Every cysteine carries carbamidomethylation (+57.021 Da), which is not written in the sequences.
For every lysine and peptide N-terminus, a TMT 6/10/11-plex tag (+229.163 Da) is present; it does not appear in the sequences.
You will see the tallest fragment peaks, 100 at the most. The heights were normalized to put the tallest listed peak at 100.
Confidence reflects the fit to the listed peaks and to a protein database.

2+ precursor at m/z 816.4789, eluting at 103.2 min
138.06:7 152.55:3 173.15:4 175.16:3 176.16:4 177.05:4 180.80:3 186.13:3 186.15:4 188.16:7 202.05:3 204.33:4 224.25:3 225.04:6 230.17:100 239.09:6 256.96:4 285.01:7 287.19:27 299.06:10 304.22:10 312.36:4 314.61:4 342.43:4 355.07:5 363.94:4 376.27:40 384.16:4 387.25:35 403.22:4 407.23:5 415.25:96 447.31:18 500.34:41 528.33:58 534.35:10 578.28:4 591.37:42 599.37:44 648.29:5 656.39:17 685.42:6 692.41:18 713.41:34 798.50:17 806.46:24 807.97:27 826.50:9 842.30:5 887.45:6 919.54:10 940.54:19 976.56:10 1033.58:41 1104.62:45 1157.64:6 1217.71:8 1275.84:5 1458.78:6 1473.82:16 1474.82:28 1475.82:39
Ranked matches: {"GQIAGGINTGSAK": 0.99}
Mods: only the fixed ones; Elemental formula: C64[13C]8H124N18[15N]2O22; Theoretical neutral mass: 1630.9408 Da; Precursor neutral mass: 1630.943 Da
Assigned peaks: cleaved tag (230.17), b_2 (415.25), b_3 (528.33), y_10 (1104.62), b_4 (599.37), y_4 (591.37), a_3 (500.34), y_9 (1033.58), y_1 (376.27), a_2 (387.25), b_6 (713.41), precursor-NH3^2+ (807.97), b_1 (287.19), y_6 (806.46), b_8 (940.54), y_2 (447.31), y_5 (692.41), a_7 (798.50), b_5 (656.39), y_8 (976.56), y_3 (534.35), y_7 (919.54), b_7 (826.50), y_11 (1217.71), a_6 (685.42)

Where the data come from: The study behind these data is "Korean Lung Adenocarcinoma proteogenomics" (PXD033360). The analysed material came from Homo sapiens. Experimental condition: material: lung tissue; clinical group: never-smoker lung adenocarcinoma without EGFR or ALK alteration; extract: tryptic peptides, high-pH reversed-phase fraction, global proteome; fraction: 5. Enzymatic digestion was performed using trypsin. MS instrument: Q Exactive | fragmentation: HCD.